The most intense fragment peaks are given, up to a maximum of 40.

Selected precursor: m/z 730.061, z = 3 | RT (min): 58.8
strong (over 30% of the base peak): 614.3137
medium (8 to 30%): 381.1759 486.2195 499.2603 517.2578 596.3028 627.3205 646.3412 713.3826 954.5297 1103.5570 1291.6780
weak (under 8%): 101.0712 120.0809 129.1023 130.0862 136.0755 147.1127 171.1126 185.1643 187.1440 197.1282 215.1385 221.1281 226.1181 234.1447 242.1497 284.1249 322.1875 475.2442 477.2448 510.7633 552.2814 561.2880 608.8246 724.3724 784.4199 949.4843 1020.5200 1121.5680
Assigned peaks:
147.1127 y(1)
234.1447 y(2)
517.2578 y(5)
614.3137 y(6)
713.3826 y(7)
784.4199 y(8)
954.5297 y(10)
499.2603 b(4)
627.3205 b(5)
724.3724 b(6)
949.4843 b(9)
475.2442 b(9)^2
1020.5200 b(10)
510.7633 b(10)^2
1121.5680 b(11)
561.2880 b(11)^2
1291.6780 b(13)
646.3412 b(13)^2
129.1023 y(1)-18
130.0862 y(1)-17
596.3028 y(6)-18
120.0809 b(2)-17^2
1103.5570 b(11)-18
552.2814 b(11)-18^2
608.8246 b(12)-18^2
171.1126 int(LG)
187.1440 int(TL-28)
197.1282 int(VP)
215.1385 int(TL)
226.1181 int(QP)
242.1497 int(GLA)
284.1249 int(PAD)
381.1759 int(PPAD)
101.0712 immonium Q
Peptide matches: {"VRQDQPPGAATLGLAVPPADSK": 0.99}
PTMs: none; Explained intensity: 90%; Backbone bonds with an ion: 14 of 21; Protein: Ankyrin repeat and SAM domain-containing protein 3 (ANKS3, Q6ZW76); Residues: 585-606; Species: Homo sapiens; Order not shown by the fragments: V1-D4, P7-A9, P18-D20

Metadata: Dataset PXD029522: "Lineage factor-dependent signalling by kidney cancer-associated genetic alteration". The sample under study is from Homo sapiens. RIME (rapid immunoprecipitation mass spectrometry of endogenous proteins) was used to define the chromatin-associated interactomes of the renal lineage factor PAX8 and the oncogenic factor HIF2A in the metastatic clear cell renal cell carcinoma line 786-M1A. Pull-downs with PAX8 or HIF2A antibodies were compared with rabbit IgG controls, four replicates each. Digestion enzyme: trypsin. Instrument: Q Exactive (fragmentation by HCD).